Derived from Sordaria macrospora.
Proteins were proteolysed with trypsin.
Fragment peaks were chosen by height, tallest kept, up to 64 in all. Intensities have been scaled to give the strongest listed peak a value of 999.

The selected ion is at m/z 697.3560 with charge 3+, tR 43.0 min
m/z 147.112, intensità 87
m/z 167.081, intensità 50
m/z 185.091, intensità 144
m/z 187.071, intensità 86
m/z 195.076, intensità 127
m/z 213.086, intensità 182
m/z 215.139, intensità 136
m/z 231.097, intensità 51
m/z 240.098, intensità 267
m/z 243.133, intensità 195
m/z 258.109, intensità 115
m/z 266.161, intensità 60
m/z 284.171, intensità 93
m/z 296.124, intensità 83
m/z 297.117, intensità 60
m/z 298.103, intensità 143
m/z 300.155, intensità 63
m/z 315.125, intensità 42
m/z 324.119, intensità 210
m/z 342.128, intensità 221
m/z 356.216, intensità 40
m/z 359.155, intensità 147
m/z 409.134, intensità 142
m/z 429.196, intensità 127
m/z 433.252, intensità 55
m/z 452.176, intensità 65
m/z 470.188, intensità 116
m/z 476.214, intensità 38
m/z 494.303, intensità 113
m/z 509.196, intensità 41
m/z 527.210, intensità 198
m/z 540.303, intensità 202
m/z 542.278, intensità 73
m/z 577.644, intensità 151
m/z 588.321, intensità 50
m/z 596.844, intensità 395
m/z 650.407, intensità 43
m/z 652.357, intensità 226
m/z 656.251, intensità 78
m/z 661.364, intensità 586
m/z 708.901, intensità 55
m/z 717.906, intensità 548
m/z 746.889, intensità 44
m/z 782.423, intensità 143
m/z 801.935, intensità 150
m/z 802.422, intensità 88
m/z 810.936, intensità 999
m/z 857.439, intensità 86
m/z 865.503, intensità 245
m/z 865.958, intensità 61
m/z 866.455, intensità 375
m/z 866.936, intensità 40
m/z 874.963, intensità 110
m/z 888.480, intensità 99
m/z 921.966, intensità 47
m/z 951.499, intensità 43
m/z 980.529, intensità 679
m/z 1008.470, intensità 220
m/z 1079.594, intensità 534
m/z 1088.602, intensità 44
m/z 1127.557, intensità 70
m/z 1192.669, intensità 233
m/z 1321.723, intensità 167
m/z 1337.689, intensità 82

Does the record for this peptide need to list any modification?
Affirmative: cyclisation to pyroglutamate on the N-terminus.

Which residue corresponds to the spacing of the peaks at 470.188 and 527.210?
The residue mass of glycine (G) is 57.021, which matches the gap of 57.022.

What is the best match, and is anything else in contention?
[Gln->pyro-Glu]-QTEQGEIEIVDTNRPLHK [high, 99%]

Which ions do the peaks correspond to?
- 147.112: y1
- 185.091: a2
- 187.071: GE internal
- 195.076: b2-18
- 213.086: b2
- 215.139: EI-28 internal
- 231.097: TE internal
- 240.098: EQ-18 internal
- 243.133: EI internal
- 258.109: EQ internal
- 266.161: y2-18
- 284.171: y2
- 300.155: GEI internal
- 324.119: b3-18
- 342.128: b3
- 356.216: IEI internal
- 359.155: TEQ internal
- 429.196: GEIE internal
- 433.252: y7(2+)
- 452.176: b4-18
- 470.188: b4
- 494.303: y4
- 509.196: b5-18
- 527.210: b5
- 540.303: y9(2+)
- 588.321: y10-17(2+)
- 596.844: y10(2+)
- 650.407: y5
- 652.357: y11-18(2+)
- 656.251: b6
- 661.364: y11(2+)
- 708.901: y12-18(2+)
- 717.906: y12(2+)
- 782.423: y13(2+)
- 801.935: y14-18(2+)
- 802.422: y14-17(2+)
- 810.936: y14(2+)
- 865.503: y7
- 865.958: y15-18(2+)
- 866.455: y15-17(2+)
- 874.963: y15(2+)
- 980.529: y8
- 1079.594: y9
- 1192.669: y10
- 1321.723: y11

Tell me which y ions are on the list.
y1, y2, y4, y5, y7, y8, y9, y10, y11, y12, y13, y14 and y15.

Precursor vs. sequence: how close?
The calculated m/z is 697.3553, so the error is +1.0 ppm.

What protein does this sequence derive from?
Protein required for cell viability (SMACR_02355, A0A8S9A0J6), residues 299 to 316.